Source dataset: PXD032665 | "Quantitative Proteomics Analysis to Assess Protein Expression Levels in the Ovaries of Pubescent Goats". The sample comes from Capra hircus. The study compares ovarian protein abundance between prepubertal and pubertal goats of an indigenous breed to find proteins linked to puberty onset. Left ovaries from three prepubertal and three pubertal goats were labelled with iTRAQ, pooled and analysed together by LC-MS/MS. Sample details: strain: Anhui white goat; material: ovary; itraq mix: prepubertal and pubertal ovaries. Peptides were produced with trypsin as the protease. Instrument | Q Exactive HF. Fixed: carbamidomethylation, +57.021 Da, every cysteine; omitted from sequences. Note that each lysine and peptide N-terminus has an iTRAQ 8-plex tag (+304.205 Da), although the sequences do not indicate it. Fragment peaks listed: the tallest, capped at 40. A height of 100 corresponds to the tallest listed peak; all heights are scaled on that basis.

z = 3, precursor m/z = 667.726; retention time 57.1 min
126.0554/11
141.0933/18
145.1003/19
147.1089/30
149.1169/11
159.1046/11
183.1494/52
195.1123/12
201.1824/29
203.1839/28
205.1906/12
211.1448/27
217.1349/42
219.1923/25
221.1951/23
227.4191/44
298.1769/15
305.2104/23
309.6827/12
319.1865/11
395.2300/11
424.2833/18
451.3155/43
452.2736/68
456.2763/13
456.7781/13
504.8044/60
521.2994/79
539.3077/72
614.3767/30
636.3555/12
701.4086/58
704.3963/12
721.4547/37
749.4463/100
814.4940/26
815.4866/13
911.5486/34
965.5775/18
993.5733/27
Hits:
1. FSPIPFPPLSYK, 0.99
Modifications: only the fixed ones; Matched intensity: 70%; Backbone bonds with an ion: 10 of 11; Precursor neutral mass: 2000.156 Da
Labelled peaks: int PI-CO at 183.1494, int PP at 195.1123, int PI at 211.1448, int SPI at 298.1769, intact tag at 305.2104, a1 at 424.2833, y1 at 451.3155, b1 at 452.2736, y5^2 at 456.2763, y5^2 13C at 456.7781, y6^2 at 504.8044, b2-H2O at 521.2994, b2 at 539.3077, y2 at 614.3767, b3 at 636.3555, y3 at 701.4086, a4 at 721.4547, b4 at 749.4463, y4 at 814.4940, y5 at 911.5486, a6 at 965.5775, b6 at 993.5733